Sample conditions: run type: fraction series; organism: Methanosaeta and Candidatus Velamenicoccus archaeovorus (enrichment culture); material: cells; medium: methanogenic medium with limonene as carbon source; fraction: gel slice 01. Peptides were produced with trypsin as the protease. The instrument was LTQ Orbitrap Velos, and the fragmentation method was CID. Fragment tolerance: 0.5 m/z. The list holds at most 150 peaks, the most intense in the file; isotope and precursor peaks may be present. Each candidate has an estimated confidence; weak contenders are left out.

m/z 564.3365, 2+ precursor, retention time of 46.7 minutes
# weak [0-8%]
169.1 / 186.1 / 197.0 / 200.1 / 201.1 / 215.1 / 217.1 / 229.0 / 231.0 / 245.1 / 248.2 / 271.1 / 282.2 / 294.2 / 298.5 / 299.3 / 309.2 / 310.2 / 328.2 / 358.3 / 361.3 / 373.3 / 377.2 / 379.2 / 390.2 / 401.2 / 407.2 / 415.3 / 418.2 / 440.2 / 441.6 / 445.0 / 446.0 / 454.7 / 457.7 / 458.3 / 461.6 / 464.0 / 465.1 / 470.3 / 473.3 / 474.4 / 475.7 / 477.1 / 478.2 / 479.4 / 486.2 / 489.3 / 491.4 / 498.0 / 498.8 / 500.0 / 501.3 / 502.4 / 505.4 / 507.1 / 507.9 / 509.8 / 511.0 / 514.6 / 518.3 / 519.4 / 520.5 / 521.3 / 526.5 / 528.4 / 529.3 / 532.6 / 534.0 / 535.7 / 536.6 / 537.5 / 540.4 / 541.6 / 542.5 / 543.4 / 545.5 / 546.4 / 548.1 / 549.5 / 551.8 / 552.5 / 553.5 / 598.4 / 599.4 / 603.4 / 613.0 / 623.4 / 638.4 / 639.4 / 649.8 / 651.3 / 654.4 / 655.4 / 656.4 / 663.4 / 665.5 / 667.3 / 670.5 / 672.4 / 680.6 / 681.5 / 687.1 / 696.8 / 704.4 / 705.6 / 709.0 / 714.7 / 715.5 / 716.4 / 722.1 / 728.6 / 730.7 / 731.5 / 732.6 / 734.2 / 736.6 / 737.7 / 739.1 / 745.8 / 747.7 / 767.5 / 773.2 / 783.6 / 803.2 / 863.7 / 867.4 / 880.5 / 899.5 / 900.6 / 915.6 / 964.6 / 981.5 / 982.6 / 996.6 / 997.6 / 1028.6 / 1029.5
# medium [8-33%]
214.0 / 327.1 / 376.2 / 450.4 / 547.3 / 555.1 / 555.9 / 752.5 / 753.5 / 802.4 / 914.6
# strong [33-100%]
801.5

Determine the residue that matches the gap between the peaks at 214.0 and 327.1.
Gap 113.1: leucine or isoleucine (L/I), residue mass 113.1.

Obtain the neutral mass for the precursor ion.
1126.658 Da = 2 × (m/z − 1.00728).

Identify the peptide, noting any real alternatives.
VNIPTEILTK (confidence 99%)

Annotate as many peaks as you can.
b2-17 (197.0), b2 (214.0), b3 (327.1), y8^2+ (457.7), p-18^2+ (555.1), y6 (704.4), y6 13C (705.6), y7 (801.5), y7 13C (802.4), y8 (914.6), y8 13C (915.6)

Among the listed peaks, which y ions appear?
y6, y7 and y8.

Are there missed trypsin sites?
It has none.